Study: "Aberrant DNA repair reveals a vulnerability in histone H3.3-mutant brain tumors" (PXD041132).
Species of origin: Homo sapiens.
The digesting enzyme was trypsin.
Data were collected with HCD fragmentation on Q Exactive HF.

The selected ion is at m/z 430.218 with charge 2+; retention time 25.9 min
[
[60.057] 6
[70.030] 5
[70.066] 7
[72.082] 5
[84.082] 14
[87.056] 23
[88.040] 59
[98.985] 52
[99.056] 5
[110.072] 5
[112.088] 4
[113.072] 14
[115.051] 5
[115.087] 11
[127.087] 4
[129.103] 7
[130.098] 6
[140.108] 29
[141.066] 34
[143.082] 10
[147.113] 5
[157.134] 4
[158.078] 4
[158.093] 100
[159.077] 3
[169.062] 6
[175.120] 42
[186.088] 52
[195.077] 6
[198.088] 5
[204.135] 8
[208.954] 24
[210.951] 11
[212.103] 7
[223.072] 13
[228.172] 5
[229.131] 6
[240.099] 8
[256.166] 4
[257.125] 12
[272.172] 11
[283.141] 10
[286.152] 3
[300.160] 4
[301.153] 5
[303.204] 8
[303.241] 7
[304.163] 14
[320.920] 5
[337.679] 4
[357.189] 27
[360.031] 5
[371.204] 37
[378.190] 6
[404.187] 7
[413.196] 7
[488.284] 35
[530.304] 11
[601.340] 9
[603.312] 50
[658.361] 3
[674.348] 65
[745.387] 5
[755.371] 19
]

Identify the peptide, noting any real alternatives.
NAADK[Propionyl]ER
Confidence in the match: 90%
Next best: none in contention

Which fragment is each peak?
87.056: a(1), 88.040: imm D, 112.088: imm R-NH3, 115.087: int. AA-CO, 143.082: int. AA, 158.093: a(2), 169.062: b(2)-NH3, 175.120: y(1), 186.088: b(2), 229.131: a(3), 240.099: b(3)-NH3, 257.125: b(3), 286.152: y(2)-H2O, 304.163: y(2), 337.679: y(5)++, 488.284: y(3), 603.312: y(4), 674.348: y(5), 745.387: y(6)

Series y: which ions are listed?
y1, y2, y3, y4, y5 and y6.

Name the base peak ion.
That peak, m/z 158.093, is a(2): the first 2 residues (NA), charge 1+, minus CO.

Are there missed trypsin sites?
No, none.

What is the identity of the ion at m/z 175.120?
Identity of m/z 175.120: y(1) - the last residue (R), charge 1+.